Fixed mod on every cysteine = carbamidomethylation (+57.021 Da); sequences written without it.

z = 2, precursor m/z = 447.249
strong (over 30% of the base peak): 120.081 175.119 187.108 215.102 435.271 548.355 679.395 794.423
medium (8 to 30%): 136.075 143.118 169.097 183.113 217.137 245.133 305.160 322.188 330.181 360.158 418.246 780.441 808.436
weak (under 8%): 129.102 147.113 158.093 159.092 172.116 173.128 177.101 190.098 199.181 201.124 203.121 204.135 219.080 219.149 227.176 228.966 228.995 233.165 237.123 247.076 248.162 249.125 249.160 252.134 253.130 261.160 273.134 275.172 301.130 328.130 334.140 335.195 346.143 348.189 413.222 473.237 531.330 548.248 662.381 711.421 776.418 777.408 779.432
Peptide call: VDMIIFR
Match confidence: 99%
Runners-up: none close
Explained intensity: 74% | Cleavages seen: 6 of 6 | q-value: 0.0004 | Precursor neutral mass: 892.483 Da | Order not fixed by the main ion series: none
Assignments: y1 175.119, y2 322.188, y3 435.271, y4 548.355, y5 679.395, y6 794.423, b2 215.102, b3 346.143, y1-NH3 158.093, y2-NH3 305.160, y3-NH3 418.246, y4-NH3 531.330, y6-H2O 776.418, b3-H2O 328.130, a2 187.108, int(II-CO) 199.181, int(MI-CO) 217.137, int(DM-CO) 219.080, int(II) 227.176, int(IF-CO) 233.165, int(MI) 245.133, int(DM) 247.076, int(IF) 261.160, int(DMI) 360.158, F immonium 120.081

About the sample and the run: Sample conditions: organism: Metallosphaera javensis; material: whole cells; treatment: none (host monoculture). The peptides come from proteins digested with trypsin. Note that the data were acquired on Orbitrap Exploris 480 with HCD fragmentation.